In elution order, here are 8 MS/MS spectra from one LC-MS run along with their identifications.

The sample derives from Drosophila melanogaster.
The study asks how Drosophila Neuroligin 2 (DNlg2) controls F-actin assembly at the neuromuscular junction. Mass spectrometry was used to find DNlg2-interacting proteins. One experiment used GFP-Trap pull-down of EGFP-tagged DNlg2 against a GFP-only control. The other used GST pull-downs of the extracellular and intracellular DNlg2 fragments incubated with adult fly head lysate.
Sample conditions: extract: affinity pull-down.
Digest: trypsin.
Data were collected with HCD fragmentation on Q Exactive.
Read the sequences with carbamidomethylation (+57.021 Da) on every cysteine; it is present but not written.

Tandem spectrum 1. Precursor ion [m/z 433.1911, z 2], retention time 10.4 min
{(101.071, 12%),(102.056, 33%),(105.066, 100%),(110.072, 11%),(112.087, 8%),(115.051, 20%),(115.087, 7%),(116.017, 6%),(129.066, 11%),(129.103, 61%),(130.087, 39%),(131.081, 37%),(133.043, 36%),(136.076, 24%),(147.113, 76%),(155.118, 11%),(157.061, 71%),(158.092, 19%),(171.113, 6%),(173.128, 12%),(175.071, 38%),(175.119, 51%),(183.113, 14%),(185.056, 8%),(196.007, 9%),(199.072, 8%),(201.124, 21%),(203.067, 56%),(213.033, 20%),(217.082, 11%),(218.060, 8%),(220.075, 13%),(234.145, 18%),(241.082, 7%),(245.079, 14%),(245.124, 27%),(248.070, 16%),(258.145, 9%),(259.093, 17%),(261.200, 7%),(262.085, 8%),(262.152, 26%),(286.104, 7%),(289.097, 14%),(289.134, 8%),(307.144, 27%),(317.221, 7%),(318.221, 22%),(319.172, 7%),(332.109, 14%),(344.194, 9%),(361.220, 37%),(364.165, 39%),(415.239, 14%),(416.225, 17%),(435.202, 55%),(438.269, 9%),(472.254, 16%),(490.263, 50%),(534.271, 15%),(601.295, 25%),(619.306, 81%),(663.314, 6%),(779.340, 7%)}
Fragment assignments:
147.113,y1+
307.144,y2+
364.165,y3+
435.202,y4+
534.271,y5+
663.314,y6+
203.067,b2+
332.109,b3+
129.103,y1-H2O+
130.087,y1-NH3+
289.134,y2-H2O+
185.056,b2-H2O+
175.071,a2+
289.097,int AGC
102.056,E immonium
133.043,C(cam) immonium
Shortlist:
  SDEVAGCK, probability 0.99
Error: +3.4 ppm

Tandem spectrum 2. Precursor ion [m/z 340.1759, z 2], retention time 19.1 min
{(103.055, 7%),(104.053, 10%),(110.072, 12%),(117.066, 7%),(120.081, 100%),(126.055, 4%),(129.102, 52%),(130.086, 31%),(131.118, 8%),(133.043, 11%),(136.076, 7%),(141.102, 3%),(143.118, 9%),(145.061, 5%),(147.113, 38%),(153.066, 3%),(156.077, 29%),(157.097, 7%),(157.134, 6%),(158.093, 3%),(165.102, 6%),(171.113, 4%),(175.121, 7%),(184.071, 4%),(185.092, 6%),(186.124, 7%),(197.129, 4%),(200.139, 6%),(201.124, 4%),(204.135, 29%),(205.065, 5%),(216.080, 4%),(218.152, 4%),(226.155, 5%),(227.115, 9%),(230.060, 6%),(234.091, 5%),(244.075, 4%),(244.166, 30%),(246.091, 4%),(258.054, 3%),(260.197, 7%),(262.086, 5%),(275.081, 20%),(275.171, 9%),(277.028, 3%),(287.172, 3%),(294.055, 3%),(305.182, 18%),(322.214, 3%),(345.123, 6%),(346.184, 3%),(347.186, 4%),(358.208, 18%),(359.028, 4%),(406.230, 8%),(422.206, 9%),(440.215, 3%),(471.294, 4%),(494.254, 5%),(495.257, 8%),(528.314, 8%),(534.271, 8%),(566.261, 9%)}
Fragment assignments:
147.113,y1+
218.152,y2+
275.171,y3+
422.206,y4+
145.061,b2+
129.102,y1-H2O+
130.086,y1-NH3+
200.139,y2-H2O+
201.124,y2-NH3+
358.208,y4-CH4SO+
471.294,y5-CH4SO+
528.314,y6-CH4SO+
117.066,a2+
104.053,M immonium
Shortlist:
  SGIM(+15.99)GAK, probability 0.99
Error: +0.3 ppm

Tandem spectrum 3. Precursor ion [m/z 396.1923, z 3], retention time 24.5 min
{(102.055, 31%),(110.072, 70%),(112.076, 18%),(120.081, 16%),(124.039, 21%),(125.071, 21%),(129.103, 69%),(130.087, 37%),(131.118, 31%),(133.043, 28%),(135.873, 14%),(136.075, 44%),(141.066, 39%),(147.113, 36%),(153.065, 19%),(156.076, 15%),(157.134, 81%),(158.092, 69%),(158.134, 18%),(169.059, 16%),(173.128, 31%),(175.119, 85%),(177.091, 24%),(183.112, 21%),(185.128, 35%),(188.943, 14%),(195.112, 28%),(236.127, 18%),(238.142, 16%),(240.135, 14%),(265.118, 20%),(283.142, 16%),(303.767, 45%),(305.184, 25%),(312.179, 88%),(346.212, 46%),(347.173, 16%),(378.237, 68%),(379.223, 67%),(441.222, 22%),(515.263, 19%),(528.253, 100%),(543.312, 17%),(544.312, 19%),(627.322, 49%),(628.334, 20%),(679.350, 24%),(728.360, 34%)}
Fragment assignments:
175.119,y1+
312.179,y2+
441.222,y3+
528.253,y4+
627.322,y5+
169.059,b2-NH3+
158.092,a2+
102.055,E immonium
110.072,H immonium
133.043,C(cam) immonium
Shortlist:
  NALCTVSEHR, probability 0.99
Error: -0.8 ppm | Protein match: Dumpy, isoform Q (dpy, M9PB30) | Taxon: Drosophila melanogaster

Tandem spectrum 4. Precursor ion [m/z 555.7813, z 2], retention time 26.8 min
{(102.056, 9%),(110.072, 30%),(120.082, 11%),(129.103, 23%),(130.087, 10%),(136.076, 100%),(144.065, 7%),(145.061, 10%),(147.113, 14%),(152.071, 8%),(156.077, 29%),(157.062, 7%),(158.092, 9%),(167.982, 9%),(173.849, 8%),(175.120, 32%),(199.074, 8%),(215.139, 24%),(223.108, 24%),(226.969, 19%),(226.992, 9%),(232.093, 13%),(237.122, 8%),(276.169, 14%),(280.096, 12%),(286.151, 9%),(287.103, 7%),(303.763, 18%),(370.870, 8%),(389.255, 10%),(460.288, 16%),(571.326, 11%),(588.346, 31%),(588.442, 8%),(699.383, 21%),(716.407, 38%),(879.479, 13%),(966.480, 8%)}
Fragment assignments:
175.120,y1+
276.169,y2+
389.255,y3+
460.288,y4+
588.346,y5+
716.407,y6+
879.479,y7+
145.061,b2+
232.093,b3+
158.092,y1-NH3+
571.326,y5-NH3+
699.383,y6-NH3+
215.139,int LT
136.076,Y immonium
Shortlist:
  SGSYQQALTR, probability 0.99
Error: +1.4 ppm | Protein match: Serpin, putative (Spn43Ab, Q9U5W8) | Taxon: Drosophila melanogaster

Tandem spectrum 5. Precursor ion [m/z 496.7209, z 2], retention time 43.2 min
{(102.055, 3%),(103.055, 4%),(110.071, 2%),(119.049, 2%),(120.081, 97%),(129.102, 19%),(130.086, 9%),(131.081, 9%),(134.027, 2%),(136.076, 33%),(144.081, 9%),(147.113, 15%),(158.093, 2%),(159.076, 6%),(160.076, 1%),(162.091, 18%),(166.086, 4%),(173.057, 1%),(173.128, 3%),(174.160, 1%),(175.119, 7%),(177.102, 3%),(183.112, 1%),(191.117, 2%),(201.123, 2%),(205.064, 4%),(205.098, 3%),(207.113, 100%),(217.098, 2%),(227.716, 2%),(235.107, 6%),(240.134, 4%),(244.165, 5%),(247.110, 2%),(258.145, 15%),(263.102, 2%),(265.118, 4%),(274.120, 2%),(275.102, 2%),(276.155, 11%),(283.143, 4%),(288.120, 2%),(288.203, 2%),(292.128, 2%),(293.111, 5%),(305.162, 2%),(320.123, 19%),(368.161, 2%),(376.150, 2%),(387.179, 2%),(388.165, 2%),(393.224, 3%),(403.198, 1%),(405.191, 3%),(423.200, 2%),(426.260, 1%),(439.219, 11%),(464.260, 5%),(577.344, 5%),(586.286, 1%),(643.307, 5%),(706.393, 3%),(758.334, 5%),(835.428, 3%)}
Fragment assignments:
147.113,y1+
276.155,y2+
439.219,y3+
586.286,y4+
643.307,y5+
758.334,y6+
235.107,b2+
129.102,y1-H2O+
130.086,y1-NH3+
258.145,y2-H2O+
217.098,b2-H2O+
207.113,a2+
173.057,int DG
177.102,int GF-CO
205.098,int GF
263.102,int FD
265.118,int YE-CO
275.102,int YE-H2O
293.111,int YE
320.123,int FDG
368.161,int GFY
102.055,E immonium
120.081,F immonium
136.076,Y immonium
Shortlist:
  SFDGFYEK, probability 0.99
Error: -1.5 ppm | Protein match: LP12049p (Dmel\CG5506, Q9VVM2) | Taxon: Drosophila melanogaster

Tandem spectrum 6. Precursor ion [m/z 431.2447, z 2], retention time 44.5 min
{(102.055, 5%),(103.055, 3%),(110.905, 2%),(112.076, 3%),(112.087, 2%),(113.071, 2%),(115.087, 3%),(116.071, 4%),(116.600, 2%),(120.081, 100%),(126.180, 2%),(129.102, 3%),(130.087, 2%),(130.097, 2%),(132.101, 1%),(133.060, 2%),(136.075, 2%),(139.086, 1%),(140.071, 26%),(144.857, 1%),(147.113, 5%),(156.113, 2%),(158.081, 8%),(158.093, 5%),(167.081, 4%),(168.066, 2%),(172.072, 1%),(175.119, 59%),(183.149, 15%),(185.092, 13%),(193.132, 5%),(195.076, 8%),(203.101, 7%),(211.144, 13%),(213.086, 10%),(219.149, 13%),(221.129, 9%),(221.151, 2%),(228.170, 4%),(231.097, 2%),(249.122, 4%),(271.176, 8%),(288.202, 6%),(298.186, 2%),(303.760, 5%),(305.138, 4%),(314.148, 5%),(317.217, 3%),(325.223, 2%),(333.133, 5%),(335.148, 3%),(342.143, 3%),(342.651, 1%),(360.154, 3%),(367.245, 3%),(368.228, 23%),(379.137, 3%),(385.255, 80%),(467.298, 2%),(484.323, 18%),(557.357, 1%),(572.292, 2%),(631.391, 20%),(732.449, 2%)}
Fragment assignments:
175.119,y1+
288.202,y2+
385.255,y3+
484.323,y4+
631.391,y5+
231.097,b2+
158.093,y1-NH3+
271.176,y2-NH3+
367.245,y3-H2O+
368.228,y3-NH3+
467.298,y4-NH3+
213.086,b2-H2O+
360.154,b3-H2O+
102.055,a1+
203.101,a2+
183.149,int PL-CO
211.144,int PL
221.129,int TF-CO
249.122,int TF
112.087,R-NH3 immonium
120.081,F immonium
Shortlist:
  ETFVPLR, probability 0.99
Error: -0.9 ppm | Protein match: Multifunctional fusion protein (P5CDh1, Q8T3P0) | Taxon: Drosophila melanogaster

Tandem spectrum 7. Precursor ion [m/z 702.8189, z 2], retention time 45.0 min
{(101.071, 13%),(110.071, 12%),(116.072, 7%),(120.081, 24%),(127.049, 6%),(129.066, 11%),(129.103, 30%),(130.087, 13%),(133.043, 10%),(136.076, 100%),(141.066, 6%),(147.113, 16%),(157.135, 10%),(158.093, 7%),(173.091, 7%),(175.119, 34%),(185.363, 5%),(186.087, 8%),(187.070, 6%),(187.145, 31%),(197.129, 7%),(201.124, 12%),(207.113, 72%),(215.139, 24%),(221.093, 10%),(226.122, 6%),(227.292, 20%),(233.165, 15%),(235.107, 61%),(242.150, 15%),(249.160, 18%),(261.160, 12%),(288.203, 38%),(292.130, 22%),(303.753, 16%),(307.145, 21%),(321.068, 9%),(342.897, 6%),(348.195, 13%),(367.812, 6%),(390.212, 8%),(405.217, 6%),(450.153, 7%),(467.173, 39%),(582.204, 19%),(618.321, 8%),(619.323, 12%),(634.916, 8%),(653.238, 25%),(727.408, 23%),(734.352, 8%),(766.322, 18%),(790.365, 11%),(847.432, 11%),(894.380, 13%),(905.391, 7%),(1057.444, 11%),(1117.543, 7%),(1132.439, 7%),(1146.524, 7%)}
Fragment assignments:
147.113,y1+
307.145,y2+
467.173,y3+
582.204,y4+
653.238,y5+
766.322,y6+
894.380,y8+
1057.444,y9+
235.107,b2+
348.195,b3+
129.103,y1-H2O+
130.087,y1-NH3+
450.153,y3-NH3+
207.113,a2+
101.071,int GA-CO
129.066,int GA
187.070,int AD
221.093,int YG
242.150,int GAL
292.130,int YGA
321.068,int CC
133.043,C(cam) immonium
136.076,Y immonium
Shortlist:
  AYIYGALADCCK, probability 0.99
Error: +1.3 ppm

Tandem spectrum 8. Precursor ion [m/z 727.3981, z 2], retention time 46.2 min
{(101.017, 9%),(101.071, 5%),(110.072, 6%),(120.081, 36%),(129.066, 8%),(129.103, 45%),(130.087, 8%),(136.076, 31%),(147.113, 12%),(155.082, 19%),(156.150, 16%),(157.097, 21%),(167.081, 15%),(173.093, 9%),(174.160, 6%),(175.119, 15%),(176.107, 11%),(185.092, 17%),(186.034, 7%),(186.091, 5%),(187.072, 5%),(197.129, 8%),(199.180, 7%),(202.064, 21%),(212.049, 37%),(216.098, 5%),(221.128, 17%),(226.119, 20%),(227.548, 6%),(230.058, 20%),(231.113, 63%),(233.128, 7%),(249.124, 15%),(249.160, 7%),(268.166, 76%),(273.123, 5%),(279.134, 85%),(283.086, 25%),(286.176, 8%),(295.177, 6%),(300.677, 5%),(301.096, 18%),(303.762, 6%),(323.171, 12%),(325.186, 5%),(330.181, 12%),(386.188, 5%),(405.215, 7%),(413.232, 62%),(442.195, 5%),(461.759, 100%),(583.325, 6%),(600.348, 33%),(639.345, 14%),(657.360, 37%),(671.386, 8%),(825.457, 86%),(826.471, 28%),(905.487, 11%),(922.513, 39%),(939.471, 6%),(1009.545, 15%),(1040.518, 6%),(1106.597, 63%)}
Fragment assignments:
175.119,y1+
600.348,y5+
671.386,y6+
825.457,y8+
413.232,y8++
922.513,y9+
461.759,y9++
1009.545,y10+
1106.597,y11+
249.124,b2+
583.325,y5-NH3+
905.487,y9-NH3+
231.113,b2-H2O+
330.181,b3-H2O+
221.128,a2+
129.066,int GA
155.082,int PG
157.097,int PS-CO
167.081,int PS-H2O
185.092,int PS
197.129,int VP
226.119,int PQ
323.171,int PPGA
325.186,int PQV
101.071,Q immonium
120.081,F immonium
Shortlist:
  FTVPSPPGAPQVTR, probability 0.90
Error: +6.3 ppm | Protein match: Bent, isoform F (bt, D1YSG0) | Taxon: Drosophila melanogaster